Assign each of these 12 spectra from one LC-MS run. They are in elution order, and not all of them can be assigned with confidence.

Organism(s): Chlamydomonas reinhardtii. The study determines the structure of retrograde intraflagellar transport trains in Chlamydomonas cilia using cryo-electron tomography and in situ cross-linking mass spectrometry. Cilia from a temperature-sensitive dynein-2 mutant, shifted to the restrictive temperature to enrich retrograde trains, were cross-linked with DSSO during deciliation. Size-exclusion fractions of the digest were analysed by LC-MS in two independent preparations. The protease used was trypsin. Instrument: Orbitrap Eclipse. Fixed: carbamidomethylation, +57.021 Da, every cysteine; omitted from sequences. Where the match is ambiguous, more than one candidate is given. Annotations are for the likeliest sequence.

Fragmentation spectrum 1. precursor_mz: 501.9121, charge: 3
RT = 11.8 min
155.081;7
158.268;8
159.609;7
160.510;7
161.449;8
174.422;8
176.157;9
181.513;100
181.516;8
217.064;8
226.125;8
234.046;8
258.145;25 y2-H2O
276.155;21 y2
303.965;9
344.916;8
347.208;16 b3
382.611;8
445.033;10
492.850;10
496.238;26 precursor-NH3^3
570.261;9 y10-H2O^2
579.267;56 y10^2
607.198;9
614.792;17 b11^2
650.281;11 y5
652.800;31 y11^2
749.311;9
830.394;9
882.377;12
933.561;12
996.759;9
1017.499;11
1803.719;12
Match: KAFPVSSHVCDEK
Est. probability: 90%
PTMs: only the fixed ones
Theoretical neutral mass: 1502.7188 Da
Share of listed intensity explained: 40%
Neutral mass: 1502.714 Da

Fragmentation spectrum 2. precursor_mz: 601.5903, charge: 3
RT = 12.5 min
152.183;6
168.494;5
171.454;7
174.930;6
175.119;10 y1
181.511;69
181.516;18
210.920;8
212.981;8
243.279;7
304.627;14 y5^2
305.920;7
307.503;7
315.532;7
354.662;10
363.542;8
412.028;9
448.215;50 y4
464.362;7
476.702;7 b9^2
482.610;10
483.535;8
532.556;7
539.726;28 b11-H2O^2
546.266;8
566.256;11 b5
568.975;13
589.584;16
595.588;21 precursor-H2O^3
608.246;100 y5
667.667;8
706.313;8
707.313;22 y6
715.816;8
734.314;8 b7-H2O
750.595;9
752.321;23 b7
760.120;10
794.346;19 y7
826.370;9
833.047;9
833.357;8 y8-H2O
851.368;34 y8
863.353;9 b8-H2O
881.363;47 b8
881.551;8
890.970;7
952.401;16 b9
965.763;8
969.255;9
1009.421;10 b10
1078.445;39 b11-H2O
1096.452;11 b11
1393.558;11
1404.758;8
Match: EAHVEADEAGSVCGSER
Est. probability: 99%
PTMs: only the fixed ones
Theoretical neutral mass: 1801.7537 Da
Share of listed intensity explained: 57%
Neutral mass: 1801.749 Da

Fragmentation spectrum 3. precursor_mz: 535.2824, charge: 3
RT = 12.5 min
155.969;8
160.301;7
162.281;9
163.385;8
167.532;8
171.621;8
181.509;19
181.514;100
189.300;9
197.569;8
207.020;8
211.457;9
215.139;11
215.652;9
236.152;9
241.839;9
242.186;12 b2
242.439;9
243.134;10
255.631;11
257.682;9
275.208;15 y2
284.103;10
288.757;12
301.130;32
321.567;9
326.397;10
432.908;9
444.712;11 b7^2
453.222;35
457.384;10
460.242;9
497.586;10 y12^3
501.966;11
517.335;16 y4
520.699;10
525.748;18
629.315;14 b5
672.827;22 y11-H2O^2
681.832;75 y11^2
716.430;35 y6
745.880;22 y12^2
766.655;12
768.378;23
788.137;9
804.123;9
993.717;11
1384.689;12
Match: LKEEEMQAQIEKK
Est. probability: 95%
PTMs: none
Theoretical neutral mass: 1602.8287 Da
Share of listed intensity explained: 30%
Neutral mass: 1602.825 Da

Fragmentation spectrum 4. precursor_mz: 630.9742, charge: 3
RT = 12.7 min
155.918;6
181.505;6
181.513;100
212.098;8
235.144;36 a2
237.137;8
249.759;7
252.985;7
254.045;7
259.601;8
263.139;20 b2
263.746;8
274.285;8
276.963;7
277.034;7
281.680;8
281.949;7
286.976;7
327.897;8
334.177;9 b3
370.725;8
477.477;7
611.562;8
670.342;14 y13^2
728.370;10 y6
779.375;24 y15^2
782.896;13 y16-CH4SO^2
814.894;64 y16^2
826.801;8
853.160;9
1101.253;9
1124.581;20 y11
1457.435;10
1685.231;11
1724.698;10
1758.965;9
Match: YVAAM(+15.99)NTPGGGKNDIPNR
Est. probability: 90%
PTMs: oxidation on M5
Theoretical neutral mass: 1889.9054 Da
Share of listed intensity explained: 41%
Neutral mass: 1889.901 Da

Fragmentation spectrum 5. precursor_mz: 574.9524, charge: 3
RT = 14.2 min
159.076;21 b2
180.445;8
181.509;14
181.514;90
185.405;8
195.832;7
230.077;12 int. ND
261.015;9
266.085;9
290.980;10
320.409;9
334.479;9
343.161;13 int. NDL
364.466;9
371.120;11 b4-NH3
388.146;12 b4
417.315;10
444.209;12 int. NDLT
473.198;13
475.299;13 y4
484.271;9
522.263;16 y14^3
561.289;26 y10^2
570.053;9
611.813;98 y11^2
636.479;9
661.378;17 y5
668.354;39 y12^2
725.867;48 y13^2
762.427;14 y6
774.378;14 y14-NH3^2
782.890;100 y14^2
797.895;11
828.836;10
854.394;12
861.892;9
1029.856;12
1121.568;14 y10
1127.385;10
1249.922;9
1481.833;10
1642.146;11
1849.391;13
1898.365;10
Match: SANDLTSSNATWATKR
Est. probability: 99%
PTMs: none
Theoretical neutral mass: 1721.8333 Da
Share of listed intensity explained: 58%
Neutral mass: 1721.835 Da

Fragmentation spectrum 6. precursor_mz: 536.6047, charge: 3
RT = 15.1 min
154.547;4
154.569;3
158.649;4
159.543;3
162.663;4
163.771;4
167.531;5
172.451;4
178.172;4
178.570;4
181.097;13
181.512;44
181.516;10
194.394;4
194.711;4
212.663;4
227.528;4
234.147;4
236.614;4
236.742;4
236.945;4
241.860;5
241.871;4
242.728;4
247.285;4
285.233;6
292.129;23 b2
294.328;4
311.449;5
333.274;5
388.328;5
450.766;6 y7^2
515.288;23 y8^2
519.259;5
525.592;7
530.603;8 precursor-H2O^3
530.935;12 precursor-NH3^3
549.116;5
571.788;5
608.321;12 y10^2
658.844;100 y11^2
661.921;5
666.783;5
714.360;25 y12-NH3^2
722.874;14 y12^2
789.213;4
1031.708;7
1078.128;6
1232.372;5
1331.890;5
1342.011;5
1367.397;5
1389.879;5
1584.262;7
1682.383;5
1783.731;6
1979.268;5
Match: YQTADERDEIVLR
Est. probability: 90%
PTMs: none
Theoretical neutral mass: 1606.7951 Da
Share of listed intensity explained: 44%
Neutral mass: 1606.792 Da

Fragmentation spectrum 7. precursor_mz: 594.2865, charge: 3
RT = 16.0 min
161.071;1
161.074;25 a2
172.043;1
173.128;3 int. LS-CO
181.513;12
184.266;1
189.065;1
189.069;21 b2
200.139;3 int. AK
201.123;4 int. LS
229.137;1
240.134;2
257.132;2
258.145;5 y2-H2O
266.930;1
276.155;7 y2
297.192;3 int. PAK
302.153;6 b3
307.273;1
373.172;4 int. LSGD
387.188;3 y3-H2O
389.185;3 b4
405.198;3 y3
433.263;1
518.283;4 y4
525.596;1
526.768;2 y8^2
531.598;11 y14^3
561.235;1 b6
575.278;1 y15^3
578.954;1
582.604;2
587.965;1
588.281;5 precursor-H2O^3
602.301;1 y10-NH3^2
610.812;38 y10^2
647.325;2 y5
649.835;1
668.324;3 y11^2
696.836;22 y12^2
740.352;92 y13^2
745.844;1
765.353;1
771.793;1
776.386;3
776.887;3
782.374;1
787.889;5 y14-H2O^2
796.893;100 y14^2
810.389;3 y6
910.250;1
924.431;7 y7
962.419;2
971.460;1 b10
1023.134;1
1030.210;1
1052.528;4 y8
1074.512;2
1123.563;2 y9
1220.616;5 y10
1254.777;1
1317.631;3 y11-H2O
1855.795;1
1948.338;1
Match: GMLSGDPAKNYELEEK
Est. probability: 99%
PTMs: none
Theoretical neutral mass: 1779.8349 Da
Share of listed intensity explained: 88%
Neutral mass: 1779.838 Da

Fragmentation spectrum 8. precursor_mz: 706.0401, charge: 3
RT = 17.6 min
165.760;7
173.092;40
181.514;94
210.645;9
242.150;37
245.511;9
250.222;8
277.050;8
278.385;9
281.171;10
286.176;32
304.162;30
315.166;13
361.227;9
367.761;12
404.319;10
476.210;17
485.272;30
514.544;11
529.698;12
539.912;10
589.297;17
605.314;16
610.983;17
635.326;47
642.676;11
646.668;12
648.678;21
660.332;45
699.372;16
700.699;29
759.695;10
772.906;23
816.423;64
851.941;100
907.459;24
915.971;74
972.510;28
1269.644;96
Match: not identified
Neutral mass: 2115.098 Da

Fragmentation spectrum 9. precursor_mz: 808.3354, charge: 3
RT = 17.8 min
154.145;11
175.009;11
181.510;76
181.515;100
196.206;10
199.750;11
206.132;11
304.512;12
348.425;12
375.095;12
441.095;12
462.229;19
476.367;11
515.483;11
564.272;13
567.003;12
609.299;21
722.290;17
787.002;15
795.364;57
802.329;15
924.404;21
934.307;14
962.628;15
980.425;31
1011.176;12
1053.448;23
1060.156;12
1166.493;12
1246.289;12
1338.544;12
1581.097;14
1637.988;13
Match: unassigned
Neutral mass: 2421.984 Da

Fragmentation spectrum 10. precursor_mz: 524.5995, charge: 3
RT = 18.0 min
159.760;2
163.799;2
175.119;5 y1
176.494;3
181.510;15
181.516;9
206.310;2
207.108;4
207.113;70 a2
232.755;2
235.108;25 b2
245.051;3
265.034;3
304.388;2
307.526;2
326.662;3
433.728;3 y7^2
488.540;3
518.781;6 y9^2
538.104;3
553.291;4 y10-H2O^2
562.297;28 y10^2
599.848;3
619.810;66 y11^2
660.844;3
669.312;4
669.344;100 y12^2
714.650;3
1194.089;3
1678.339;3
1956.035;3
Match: SFVDSGILSGRYDR
Est. probability: 90%
PTMs: none
Theoretical neutral mass: 1570.7740 Da
Share of listed intensity explained: 79%
Neutral mass: 1570.777 Da

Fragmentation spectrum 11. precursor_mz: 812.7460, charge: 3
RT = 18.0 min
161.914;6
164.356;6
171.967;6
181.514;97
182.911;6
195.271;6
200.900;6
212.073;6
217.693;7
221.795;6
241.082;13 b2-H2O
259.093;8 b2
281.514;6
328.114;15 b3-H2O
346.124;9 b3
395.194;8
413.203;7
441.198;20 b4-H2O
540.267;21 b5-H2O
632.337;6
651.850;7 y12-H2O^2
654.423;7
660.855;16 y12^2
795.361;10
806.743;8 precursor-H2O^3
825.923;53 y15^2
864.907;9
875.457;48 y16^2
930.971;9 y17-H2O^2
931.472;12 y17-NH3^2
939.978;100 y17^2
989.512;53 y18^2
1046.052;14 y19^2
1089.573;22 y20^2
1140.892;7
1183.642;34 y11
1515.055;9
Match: EESLVEVCVAHPQGGTQEVVLR
Est. probability: 90%
PTMs: only the fixed ones
Theoretical neutral mass: 2435.2115 Da
Share of listed intensity explained: 68%
Neutral mass: 2435.216 Da

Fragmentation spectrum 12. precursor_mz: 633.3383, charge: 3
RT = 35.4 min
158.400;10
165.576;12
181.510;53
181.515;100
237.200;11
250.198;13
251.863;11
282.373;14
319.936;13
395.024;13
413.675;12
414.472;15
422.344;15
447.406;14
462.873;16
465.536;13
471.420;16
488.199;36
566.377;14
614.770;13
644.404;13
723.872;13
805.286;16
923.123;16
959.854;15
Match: not identified
Neutral mass: 1896.993 Da